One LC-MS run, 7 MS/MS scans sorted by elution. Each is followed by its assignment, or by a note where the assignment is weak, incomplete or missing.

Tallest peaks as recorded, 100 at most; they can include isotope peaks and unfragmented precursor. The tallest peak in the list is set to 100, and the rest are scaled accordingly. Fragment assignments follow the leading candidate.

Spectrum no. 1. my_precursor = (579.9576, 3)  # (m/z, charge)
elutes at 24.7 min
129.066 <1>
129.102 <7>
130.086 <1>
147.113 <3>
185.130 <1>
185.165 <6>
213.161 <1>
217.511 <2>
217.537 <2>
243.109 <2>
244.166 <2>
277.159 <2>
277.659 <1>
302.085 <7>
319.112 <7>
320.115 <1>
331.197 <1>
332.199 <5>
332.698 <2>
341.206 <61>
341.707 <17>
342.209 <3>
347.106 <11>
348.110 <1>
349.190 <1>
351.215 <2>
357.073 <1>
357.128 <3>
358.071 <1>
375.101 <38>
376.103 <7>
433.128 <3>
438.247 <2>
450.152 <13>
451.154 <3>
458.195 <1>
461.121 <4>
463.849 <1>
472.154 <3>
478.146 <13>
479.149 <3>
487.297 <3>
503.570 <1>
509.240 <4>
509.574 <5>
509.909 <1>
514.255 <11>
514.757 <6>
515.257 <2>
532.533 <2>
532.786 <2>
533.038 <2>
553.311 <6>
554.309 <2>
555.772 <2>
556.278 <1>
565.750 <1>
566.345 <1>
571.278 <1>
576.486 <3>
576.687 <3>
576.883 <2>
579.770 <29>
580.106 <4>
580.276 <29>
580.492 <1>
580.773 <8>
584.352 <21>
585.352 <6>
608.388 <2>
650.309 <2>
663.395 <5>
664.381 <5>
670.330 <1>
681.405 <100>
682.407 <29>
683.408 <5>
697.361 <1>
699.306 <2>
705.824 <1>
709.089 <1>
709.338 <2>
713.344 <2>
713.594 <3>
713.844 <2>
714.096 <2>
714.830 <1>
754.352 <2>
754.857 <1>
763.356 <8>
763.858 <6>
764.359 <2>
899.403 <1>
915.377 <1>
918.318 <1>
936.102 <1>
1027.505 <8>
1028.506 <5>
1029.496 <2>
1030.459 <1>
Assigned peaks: 129.102 = y1-H2O | 130.086 = y1-NH3 | 147.113 = y1 | 185.165 = a2 | 213.161 = b2 | 509.240 = y14(3+) | 509.574 = y14(3+)+i | 509.909 = y14(3+)+2i | 555.772 = y10-H2O(2+) | 556.278 = y10-H2O(2+)+i | 608.388 = y5 | 650.309 = y12(2+) | 705.824 = y13-H2O(2+) | 714.830 = y13(2+) | 754.352 = y14-H2O(2+) | 754.857 = y14-H2O(2+)+i | 763.356 = y14(2+) | 763.858 = y14(2+)+i | 764.359 = y14(2+)+2i
Assignment: VIPENGPAAQDPHKVK, carrying a calcium ion in place of two protons (+37.947 Da) at an undetermined site
Certainty: low, 40%
Observed mass: 1736.851 Da

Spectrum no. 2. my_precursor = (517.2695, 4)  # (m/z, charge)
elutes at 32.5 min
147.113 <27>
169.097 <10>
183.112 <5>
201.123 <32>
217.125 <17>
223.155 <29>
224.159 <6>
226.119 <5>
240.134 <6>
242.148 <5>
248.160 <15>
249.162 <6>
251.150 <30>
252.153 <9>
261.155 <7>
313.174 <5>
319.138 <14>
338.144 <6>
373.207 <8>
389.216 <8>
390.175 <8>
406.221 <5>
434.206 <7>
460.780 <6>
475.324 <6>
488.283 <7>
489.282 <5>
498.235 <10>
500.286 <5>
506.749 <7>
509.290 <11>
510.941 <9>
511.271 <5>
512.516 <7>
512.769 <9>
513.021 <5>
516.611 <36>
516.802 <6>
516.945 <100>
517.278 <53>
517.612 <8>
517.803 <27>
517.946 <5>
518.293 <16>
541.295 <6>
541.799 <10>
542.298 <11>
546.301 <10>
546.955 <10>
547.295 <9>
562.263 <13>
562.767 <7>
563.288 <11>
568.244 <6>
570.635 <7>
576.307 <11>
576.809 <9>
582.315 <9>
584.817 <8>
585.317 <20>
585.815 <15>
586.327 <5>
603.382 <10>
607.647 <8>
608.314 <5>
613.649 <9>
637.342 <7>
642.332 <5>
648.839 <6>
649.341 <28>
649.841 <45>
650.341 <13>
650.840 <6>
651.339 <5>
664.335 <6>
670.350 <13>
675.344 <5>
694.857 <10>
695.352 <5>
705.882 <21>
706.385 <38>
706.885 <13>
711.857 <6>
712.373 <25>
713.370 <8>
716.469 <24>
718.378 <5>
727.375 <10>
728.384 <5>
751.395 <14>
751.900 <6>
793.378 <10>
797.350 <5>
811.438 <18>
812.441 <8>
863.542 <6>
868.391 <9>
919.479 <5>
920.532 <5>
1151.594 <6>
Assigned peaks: 147.113 = y1 | 261.155 = y2 | 313.174 = y5(2+) | 389.216 = y3 | 406.221 = y7(2+) | 434.206 = b8-H2O(2+) | 488.283 = y4 | 489.282 = y4+i | 498.235 = b9-H2O(2+) | 512.516 = prec-H2O(4+) | 512.769 = prec-H2O(4+)+i | 513.021 = prec-H2O(4+)+2i | 546.301 = y14(3+) | 562.263 = b10-H2O(2+) | 562.767 = b10-H2O(2+)+i | 568.244 = b5-NH3 | 582.315 = y10-NH3(2+) | 608.314 = y5-NH3 | 711.857 = b13-H2O(2+) | 712.373 = y6 | 713.370 = y6+i | 797.350 = b7-NH3 | 811.438 = y7 | 812.441 = y7+i | 868.391 = b8-NH3
Assignment: QGNERQTAQQIVSHVQNK isolated at M+1
Certainty: very high, 98%
Intensity explained: 19%
Observed mass: 2065.049 Da (M+1 peak)

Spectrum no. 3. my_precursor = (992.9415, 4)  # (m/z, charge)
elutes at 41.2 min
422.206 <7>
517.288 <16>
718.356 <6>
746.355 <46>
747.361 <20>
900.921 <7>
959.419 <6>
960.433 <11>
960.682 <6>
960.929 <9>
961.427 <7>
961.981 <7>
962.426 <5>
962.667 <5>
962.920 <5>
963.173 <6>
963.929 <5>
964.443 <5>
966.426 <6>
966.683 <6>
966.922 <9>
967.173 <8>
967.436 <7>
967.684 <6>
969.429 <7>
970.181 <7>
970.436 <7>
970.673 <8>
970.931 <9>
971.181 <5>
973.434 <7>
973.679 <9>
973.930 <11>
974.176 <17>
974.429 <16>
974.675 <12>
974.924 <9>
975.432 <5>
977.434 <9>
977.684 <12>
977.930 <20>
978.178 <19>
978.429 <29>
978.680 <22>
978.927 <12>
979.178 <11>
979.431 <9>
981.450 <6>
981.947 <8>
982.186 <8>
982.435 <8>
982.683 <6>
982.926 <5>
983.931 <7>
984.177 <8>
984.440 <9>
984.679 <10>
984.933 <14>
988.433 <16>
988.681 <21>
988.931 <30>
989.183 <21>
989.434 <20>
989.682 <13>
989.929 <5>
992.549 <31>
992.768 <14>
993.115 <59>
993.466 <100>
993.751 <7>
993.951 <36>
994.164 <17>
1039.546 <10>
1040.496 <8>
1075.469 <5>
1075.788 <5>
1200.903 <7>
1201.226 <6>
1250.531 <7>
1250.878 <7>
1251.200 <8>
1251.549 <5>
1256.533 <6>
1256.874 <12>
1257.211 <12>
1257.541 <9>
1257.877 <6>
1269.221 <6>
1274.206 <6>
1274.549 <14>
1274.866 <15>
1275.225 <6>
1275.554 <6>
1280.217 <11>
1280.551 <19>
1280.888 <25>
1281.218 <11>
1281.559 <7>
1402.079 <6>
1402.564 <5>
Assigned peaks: 422.206 = b7(2+) | 718.356 = b13-NH3(2+) | 746.355 = b6 | 747.361 = b6+i | 988.433 = prec-H2O(4+) | 988.681 = prec-NH3(4+) | 988.931 = prec-NH3(4+)+i | 989.183 = prec-NH3(4+)+2i | 989.434 = prec-NH3(4+)+3i | 1039.546 = b9 | 1250.531 = y22-NH3(2+)
Assignment: RPQYSNPPVQGEVMEGADNQGAGEQGRPVRQNMYR with an iron(III) ion in place of three protons (+52.911 Da); the site is not settled
Certainty: low, 40%
Observed mass: 3967.737 Da

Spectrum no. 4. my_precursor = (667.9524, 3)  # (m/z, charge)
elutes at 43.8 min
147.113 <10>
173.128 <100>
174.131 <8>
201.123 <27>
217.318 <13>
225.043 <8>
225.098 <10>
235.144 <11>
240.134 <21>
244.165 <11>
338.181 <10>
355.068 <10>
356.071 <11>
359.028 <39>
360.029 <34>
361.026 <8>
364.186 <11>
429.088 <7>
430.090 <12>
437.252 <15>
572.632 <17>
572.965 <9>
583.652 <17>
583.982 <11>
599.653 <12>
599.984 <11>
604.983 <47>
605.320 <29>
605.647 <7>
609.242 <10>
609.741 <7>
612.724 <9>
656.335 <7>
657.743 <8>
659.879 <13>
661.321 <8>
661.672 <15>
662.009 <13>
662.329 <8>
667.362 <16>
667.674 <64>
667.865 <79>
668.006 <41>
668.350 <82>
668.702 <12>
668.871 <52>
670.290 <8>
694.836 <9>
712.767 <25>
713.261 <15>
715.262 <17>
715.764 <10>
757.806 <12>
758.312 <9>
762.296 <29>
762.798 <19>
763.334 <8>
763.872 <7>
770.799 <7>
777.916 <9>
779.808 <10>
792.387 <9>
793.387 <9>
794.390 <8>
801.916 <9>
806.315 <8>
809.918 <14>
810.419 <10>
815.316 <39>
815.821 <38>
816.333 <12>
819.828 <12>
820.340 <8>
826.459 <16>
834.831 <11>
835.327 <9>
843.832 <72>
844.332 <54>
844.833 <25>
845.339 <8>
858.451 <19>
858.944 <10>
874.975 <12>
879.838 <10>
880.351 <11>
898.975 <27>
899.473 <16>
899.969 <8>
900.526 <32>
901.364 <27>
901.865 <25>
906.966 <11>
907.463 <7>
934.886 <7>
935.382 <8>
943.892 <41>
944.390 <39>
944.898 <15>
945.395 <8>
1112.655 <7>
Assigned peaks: 173.128 = a2 | 174.131 = a2+i | 201.123 = b2 | 244.165 = y2 | 364.186 = b3 | 609.242 = b10(2+) | 609.741 = b10(2+)+i | 757.806 = b13(2+) | 758.312 = b13(2+)+i | 806.315 = b14-H2O(2+) | 815.316 = b14(2+) | 815.821 = b14(2+)+i | 819.828 = y14(2+) | 879.838 = b15(2+) | 901.364 = y15(2+) | 901.865 = y15(2+)+i | 934.886 = b16-H2O(2+) | 935.382 = b16-H2O(2+)+i | 943.892 = b16(2+) | 944.390 = b16(2+)+i | 944.898 = b16(2+)+2i | 945.395 = b16(2+)+3i
Assignment: SLYVAEYHSEPAEDEKP with a calcium ion in place of two protons (+37.947 Da) (unlocalised)
Certainty: high, 90%
Observed mass: 2000.835 Da

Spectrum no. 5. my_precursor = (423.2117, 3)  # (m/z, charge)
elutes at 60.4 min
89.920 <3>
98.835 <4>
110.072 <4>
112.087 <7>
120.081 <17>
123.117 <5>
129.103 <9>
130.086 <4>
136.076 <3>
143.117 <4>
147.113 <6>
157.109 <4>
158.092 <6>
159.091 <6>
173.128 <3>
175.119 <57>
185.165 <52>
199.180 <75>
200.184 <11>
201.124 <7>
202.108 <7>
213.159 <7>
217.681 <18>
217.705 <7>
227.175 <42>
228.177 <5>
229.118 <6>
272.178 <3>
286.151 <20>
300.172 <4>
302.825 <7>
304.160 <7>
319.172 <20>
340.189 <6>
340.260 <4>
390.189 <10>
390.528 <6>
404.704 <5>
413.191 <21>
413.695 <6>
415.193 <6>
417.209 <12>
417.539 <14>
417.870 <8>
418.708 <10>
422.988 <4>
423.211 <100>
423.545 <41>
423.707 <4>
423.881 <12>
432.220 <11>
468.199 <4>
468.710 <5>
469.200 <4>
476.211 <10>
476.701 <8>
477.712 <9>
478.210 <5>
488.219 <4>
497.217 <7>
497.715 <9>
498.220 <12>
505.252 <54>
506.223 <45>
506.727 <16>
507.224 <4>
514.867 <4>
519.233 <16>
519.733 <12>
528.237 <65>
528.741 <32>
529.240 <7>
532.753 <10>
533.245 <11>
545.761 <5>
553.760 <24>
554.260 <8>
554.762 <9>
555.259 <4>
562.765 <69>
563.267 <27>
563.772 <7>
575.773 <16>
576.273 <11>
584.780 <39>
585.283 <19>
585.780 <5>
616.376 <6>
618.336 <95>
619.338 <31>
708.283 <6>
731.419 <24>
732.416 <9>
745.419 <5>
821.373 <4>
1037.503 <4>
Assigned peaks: 112.087 = immonium R-NH3 | 157.109 = y1-H2O | 158.092 = y1-NH3 | 175.119 = y1 | 185.165 = a2 | 213.159 = b2 | 286.151 = y2-H2O | 304.160 = y2 | 390.189 = y9(3+) | 390.528 = y9(3+)+i | 413.191 = y6(2+) | 413.695 = y6(2+)+i | 415.193 = y3-NH3 | 417.209 = prec-H2O(3+) | 417.539 = prec-NH3(3+) | 417.870 = prec-NH3(3+)+i | 423.211 = prec(3+) | 423.545 = prec(3+)+i | 423.881 = prec(3+)+2i | 432.220 = y3 | 468.710 = y7-H2O(2+) | 469.200 = y7-NH3(2+) | 477.712 = y7(2+) | 478.210 = y7(2+)+i | 519.233 = y8-H2O(2+) | 519.733 = y8-H2O(2+)+i | 528.237 = y8(2+) | 528.741 = y8(2+)+i | 529.240 = y8(2+)+2i | 575.773 = y9-H2O(2+) | 576.273 = y9-H2O(2+)+i | 584.780 = y9(2+) | 585.283 = y9(2+)+i | 585.780 = y9(2+)+2i
Assignment: VLTELLEQER with a calcium ion in place of two protons (+37.947 Da); the site is not settled
Certainty: high, 90%
Observed mass: 1266.613 Da

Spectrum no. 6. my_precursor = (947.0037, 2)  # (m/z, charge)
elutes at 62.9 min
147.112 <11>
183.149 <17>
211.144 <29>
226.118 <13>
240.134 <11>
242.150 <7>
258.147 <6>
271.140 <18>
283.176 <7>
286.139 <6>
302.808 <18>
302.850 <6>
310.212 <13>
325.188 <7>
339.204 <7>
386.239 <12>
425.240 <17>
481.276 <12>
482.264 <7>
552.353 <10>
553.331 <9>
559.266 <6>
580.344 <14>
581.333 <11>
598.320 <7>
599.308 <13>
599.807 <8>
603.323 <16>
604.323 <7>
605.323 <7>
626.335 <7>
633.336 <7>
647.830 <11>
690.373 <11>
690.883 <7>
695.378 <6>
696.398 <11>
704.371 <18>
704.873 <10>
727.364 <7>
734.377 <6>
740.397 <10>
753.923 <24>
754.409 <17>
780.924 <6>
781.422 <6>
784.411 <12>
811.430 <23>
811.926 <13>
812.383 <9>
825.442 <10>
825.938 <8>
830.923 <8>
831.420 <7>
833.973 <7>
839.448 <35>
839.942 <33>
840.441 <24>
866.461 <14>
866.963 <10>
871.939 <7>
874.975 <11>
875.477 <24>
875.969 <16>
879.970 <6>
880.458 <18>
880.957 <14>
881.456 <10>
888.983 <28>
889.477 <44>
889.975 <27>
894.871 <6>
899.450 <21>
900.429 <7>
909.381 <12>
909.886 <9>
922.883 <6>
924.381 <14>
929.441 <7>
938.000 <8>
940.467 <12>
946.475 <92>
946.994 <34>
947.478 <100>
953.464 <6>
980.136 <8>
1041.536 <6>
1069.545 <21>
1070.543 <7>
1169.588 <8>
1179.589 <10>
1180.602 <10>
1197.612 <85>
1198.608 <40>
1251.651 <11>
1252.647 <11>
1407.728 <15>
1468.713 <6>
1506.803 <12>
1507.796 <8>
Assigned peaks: 240.134 = b2-H2O | 258.147 = b2 | 286.139 = internal DGL | 310.212 = internal PLV | 339.204 = internal LQP | 386.239 = b3 | 425.240 = internal PLVN(deam) | 482.264 = internal PLVN(deam)G | 598.320 = b5 | 599.308 = b11(2+) | 599.807 = b11(2+)+i | 647.830 = b12(2+) | 695.378 = b13-H2O(2+) | 696.398 = y7 | 704.371 = b13(2+) | 704.873 = b13(2+)+i | 753.923 = b14(2+) | 784.411 = b7 | 811.430 = b15(2+) | 811.926 = b15(2+)+i | 830.923 = b16-H2O(2+) | 831.420 = b16-H2O(2+)+i | 880.458 = b17-H2O(2+) | 880.957 = b17-H2O(2+)+i | 881.456 = b17-H2O(2+)+2i | 889.477 = b17(2+) | 889.975 = b17(2+)+i | 899.450 = b8 | 938.000 = prec-H2O(2+) | 1069.545 = b10 | 1070.543 = b10+i | 1179.589 = b11-H2O | 1180.602 = b11-H2O+i | 1197.612 = b11 | 1198.608 = b11+i | 1407.728 = b13 | 1506.803 = b14 | 1507.796 = b14+i
Assignment: KEKPDSVDGLQPLVN(deam)GVP
Certainty: high, 95%
Error: +2.0 ppm
Intensity explained: 40%
Observed mass: 1891.993 Da

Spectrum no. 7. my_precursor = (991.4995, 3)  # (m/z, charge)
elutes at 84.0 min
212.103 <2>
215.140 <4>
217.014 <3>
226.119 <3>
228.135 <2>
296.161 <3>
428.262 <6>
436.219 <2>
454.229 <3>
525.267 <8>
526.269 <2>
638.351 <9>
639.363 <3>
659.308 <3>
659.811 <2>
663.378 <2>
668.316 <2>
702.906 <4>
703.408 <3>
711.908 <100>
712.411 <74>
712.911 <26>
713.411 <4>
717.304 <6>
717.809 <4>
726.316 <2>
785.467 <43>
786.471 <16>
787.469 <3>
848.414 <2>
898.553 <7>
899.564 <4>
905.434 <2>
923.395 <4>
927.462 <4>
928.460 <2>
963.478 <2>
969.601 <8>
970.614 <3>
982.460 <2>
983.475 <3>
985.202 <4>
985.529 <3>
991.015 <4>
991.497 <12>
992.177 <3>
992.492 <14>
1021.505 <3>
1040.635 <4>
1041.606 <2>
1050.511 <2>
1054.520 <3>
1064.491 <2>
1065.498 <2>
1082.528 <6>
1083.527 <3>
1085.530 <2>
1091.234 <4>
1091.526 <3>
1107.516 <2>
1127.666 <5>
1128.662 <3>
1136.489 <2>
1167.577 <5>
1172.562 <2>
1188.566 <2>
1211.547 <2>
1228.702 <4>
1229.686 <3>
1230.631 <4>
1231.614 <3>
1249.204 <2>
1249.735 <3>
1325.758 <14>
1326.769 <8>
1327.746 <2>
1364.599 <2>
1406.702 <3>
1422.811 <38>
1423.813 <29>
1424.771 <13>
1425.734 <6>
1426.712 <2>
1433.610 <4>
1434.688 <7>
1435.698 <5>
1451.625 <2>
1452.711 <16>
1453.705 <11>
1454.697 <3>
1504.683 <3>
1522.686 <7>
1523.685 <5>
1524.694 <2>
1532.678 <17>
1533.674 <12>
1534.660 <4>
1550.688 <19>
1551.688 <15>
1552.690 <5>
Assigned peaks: 215.140 = b2 | 296.161 = internal PPT | 428.262 = y4 | 454.229 = internal PPTSA | 525.267 = internal PPTSAA | 526.269 = internal PPTSAA+i | 663.378 = y13(2+) | 702.906 = y14-H2O(2+) | 703.408 = y14-H2O(2+)+i | 711.908 = y14(2+) | 712.411 = y14(2+)+i | 712.911 = y14(2+)+2i | 713.411 = y14(2+)+3i | 717.304 = b14-H2O(2+) | 717.809 = b14-H2O(2+)+i | 726.316 = b14(2+) | 785.467 = y7 | 786.471 = y7+i | 787.469 = y7+2i | 898.553 = y8 | 899.564 = y8+i | 923.395 = b8 | 969.601 = y9 | 991.497 = prec(3+) | 1040.635 = y10 | 1085.530 = b22-H2O(2+) | 1127.666 = y11 | 1128.662 = y11+i | 1167.577 = b24-H3PO4(2+) | 1228.702 = y12 | 1325.758 = y13 | 1326.769 = y13+i | 1364.599 = b13 | 1422.811 = y14 | 1423.813 = y14+i | 1433.610 = b14-H2O | 1451.625 = b14 | 1452.711 = b15-H3PO4 | 1453.705 = b15-H3PO4+i | 1454.697 = b15-H3PO4+2i | 1522.686 = a15 | 1523.685 = a15+i | 1524.694 = a15+2i | 1532.678 = b15-H2O | 1533.674 = b15-H2O+i | 1550.688 = b15 | 1551.688 = b15+i | 1552.690 = b15+2i
Assignment: TLSS(ph)PSNRPSGEASVPPTSAALPFLPVGR
Certainty: moderate, 70%
Could also be: TLS(ph)SPSNRPSGEASVPPTSAALPFLPVGR (very low, 20%); TLSSPS(ph)NRPSGEASVPPTSAALPFLPVGR (very low, 5%)
Observed mass: 2971.477 Da

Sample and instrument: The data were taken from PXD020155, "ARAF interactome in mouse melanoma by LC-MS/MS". Sample origin: Mus musculus. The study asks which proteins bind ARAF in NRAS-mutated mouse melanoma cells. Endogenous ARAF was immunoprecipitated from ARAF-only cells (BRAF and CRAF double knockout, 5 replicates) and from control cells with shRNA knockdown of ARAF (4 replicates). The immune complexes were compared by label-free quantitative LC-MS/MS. Sample details: strain: NRAS-mutated mouse melanoma cells; material: cultured melanoma cells; medium: HAM F-12 with 10% fetal bovine serum; extract: anti-ARAF immunoprecipitation, on-bead tryptic digest. The peptides result from digestion with trypsin. Spectra were acquired by HCD fragmentation; the instrument was Q Exactive HF-X.